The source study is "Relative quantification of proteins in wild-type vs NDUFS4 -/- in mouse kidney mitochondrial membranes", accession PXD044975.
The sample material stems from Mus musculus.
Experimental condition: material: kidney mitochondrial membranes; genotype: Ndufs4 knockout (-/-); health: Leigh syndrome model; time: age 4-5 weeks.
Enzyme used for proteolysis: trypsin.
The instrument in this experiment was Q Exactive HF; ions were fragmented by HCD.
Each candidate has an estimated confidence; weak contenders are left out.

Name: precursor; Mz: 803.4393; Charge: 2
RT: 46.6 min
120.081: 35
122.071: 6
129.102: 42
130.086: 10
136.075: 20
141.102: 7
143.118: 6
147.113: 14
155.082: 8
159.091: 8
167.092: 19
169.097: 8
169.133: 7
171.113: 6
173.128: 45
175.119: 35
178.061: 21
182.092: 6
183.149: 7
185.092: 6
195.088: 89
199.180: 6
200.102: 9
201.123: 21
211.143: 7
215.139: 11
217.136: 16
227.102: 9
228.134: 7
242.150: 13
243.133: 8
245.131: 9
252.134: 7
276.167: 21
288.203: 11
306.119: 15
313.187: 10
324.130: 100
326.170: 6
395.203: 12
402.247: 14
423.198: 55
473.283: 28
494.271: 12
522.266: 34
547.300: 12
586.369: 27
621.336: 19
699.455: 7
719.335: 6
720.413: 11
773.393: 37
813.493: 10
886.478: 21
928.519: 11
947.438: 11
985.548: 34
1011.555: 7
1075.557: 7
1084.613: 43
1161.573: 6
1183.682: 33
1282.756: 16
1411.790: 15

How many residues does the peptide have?
Residues: 14.

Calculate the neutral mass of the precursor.
1604.864 Da, obtained as 2 × (m/z − 1.00728).

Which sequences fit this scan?
GHEVVVVIPEVSWR [99%]

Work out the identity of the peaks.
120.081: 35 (none)
122.071: 6 (none)
129.102: 42 (none)
130.086: 10 (none)
136.075: 20 (none)
141.102: 7 (none)
143.118: 6 (none)
147.113: 14 (none)
155.082: 8 (none)
159.091: 8 (imm. W)
167.092: 19 (a2+)
169.097: 8 (none)
169.133: 7 (none)
171.113: 6 (none)
173.128: 45 (none)
175.119: 35 (y1+)
178.061: 21 (none)
182.092: 6 (none)
183.149: 7 (internal-IP-CO)
185.092: 6 (none)
195.088: 89 (b2+)
199.180: 6 (none)
200.102: 9 (none)
201.123: 21 (none)
211.143: 7 (internal-IP)
215.139: 11 (none)
217.136: 16 (none)
227.102: 9 (internal-PE)
228.134: 7 (none)
242.150: 13 (none)
243.133: 8 (none)
245.131: 9 (none)
252.134: 7 (none)
276.167: 21 (none)
288.203: 11 (none)
306.119: 15 (b3-H2O+)
313.187: 10 (none)
324.130: 100 (b3+)
326.170: 6 (internal-PEV)
395.203: 12 (a4+)
402.247: 14 (none)
423.198: 55 (b4+)
473.283: 28 (none)
494.271: 12 (a5+)
522.266: 34 (b5+)
547.300: 12 (y4+)
586.369: 27 (none)
621.336: 19 (b6+)
699.455: 7 (none)
719.335: 6 (none)
720.413: 11 (none)
773.393: 37 (y6+)
813.493: 10 (none)
886.478: 21 (y7+)
928.519: 11 (none)
947.438: 11 (none)
985.548: 34 (y8+)
1011.555: 7 (none)
1075.557: 7 (none)
1084.613: 43 (y9+)
1161.573: 6 (none)
1183.682: 33 (y10+)
1282.756: 16 (y11+)
1411.790: 15 (y12+)
Likely co-fragmented peptide: QAIMTILDQEADTR [z=2] - b2+ 200.102, y2+ 276.167, b3+ 313.187, y6+ 719.335, y8+ 947.438, y10+ 1161.573